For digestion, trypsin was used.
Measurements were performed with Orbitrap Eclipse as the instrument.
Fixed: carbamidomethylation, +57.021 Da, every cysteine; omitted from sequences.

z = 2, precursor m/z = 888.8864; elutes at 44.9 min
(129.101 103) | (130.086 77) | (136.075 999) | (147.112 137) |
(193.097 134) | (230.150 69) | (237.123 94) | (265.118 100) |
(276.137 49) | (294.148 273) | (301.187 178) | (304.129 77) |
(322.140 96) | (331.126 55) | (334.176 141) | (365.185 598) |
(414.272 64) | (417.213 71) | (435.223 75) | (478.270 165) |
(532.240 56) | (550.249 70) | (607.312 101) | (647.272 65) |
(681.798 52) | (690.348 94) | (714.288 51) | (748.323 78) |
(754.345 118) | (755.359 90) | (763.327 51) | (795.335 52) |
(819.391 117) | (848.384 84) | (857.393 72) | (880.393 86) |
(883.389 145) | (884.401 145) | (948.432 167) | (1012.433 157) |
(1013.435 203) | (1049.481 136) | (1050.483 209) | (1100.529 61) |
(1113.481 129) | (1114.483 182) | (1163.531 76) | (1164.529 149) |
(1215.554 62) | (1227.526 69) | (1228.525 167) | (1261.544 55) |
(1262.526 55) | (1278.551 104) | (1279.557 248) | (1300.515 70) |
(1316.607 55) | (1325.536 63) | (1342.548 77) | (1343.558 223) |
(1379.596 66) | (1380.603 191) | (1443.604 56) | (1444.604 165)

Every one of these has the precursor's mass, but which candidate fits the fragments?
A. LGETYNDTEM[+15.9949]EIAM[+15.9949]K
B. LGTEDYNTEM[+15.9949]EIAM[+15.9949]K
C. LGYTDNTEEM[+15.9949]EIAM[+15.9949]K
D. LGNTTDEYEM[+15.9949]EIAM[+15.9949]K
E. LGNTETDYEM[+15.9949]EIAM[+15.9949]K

Option: C; peptide: LGYTDNTEEM[+15.9949]EIAM[+15.9949]K. The counts of b and y ions that match are 7 for A, 8 for B, 15 for C, 7 for D and 8 for E.

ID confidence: very strong
Peaks accounted for: 147.112: y1; 294.148: y2; 365.185: y3; 478.270: y4; 607.312: y5; 754.345: y6; 883.389: y7; 1012.433: y8; 1113.481: y9; 1227.526: y10; 1342.548: y11; 1443.604: y12; 334.176: b3; 435.223: b4; 550.249: b5; 129.101: y1-H2O; 130.086: y1-NH3; 230.150: y2-CH4SO; 276.137: y2-H2O; 301.187: y3-CH4SO; 414.272: y4-CH4SO; 690.348: y6-CH4SO; 819.391: y7-CH4SO; 948.432: y8-CH4SO; 1049.481: y9-CH4SO; 1163.531: y10-CH4SO; 1278.551: y11-CH4SO; 1379.596: y12-CH4SO; 417.213: b4-H2O; 532.240: b5-H2O; 647.272: b6-NH3; 237.123: int YT-CO; 265.118: int YT; 304.129: int GYT-H2O; 322.140: int GYT; 331.126: int TDN; 136.075: Y immonium